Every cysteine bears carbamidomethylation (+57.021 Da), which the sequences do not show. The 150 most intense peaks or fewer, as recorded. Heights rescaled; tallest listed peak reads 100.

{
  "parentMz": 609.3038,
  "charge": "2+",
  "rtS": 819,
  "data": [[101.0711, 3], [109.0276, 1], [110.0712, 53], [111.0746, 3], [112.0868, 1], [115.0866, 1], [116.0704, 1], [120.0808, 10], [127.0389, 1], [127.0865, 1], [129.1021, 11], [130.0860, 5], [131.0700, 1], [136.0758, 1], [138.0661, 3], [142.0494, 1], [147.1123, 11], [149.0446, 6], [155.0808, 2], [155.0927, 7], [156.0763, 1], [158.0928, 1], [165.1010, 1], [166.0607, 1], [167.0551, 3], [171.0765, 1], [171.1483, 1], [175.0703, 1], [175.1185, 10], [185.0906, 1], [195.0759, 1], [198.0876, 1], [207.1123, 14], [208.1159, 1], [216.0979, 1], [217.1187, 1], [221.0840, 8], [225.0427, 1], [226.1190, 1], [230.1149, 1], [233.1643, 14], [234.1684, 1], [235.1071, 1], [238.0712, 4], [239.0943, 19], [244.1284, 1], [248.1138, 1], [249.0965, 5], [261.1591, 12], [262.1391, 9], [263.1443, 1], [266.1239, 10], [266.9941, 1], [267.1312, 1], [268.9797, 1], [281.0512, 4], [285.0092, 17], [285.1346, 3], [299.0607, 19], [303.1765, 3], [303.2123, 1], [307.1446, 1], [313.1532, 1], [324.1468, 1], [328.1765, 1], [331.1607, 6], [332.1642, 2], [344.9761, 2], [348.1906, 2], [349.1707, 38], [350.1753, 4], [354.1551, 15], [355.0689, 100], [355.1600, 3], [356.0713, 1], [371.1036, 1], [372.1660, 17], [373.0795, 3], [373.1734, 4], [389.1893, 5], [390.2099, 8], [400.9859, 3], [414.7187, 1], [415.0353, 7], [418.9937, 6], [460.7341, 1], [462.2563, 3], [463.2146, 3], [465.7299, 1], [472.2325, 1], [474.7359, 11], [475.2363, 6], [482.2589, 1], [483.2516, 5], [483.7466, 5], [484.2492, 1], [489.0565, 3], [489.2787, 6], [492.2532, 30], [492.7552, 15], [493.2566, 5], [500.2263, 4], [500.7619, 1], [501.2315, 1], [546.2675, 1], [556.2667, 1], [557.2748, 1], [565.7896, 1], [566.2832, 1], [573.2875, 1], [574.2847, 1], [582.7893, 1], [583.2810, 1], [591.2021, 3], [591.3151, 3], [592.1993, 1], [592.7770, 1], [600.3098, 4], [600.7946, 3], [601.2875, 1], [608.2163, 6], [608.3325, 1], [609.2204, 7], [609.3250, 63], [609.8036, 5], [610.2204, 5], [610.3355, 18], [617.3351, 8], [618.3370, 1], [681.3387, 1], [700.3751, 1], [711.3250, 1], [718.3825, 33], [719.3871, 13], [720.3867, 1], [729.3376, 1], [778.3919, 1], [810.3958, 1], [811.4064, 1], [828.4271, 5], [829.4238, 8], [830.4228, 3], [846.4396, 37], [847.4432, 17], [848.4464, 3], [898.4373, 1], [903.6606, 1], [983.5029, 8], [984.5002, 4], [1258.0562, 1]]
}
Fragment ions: 175.1185 (y1); 303.1765 (y2); 390.2099 (y3); 489.2787 (y4); 617.3351 (y5); 718.3825 (y6); 846.4396 (y7); 983.5029 (y8); 492.2532 (y8^2); 565.7896 (y9^2); 235.1071 (b2); 372.1660 (b3); 500.2263 (b4); 158.0928 (y1-17); 700.3751 (y6-18); 828.4271 (y7-18); 414.7187 (y7-18^2); 483.2516 (y8-18^2); 354.1551 (b3-18); 711.3250 (b6-18); 207.1123 (a2); 472.2325 (a4); 600.7946 (precursor-17^2); 198.0876 (SQ-18 internal); 216.0979 (SQ internal); 230.1149 (QT internal); 266.1239 (HQ internal); 285.1346 (FH internal); 101.0711 (Q immonium); 110.0712 (H immonium); 112.0868 (R-17 immonium); 120.0808 (F immonium); 111.0746 (H immonium M+1); 208.1159 (a2 M+1); 355.1600 (b3-18 M+1); 492.7552 (y8^2 M+1); 493.2566 (y8^2 M+2); 501.2315 (b4 M+1); 618.3370 (y5 M+1); 719.3871 (y6 M+1); 720.3867 (y6 M+2); 847.4432 (y7 M+1); 848.4464 (y7 M+2); 984.5002 (y8 M+1)
Call: SFHQTQVSQR
Probability: 99%
Mods: none | Mass error: -1.5 ppm | Matched intensity: 39% | Cleavages seen: 9 of 9 | Taxon: Homo sapiens | Measured neutral mass: 1216.593 Da

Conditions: Sampled organism(s): Homo sapiens. Recorded for this sample: run type: fraction series; strain: MHCC97H; material: cells; health: hepatocellular carcinoma; method: Q Exactive, data-dependent LC-MS/MS. Spectra were acquired by HCD fragmentation.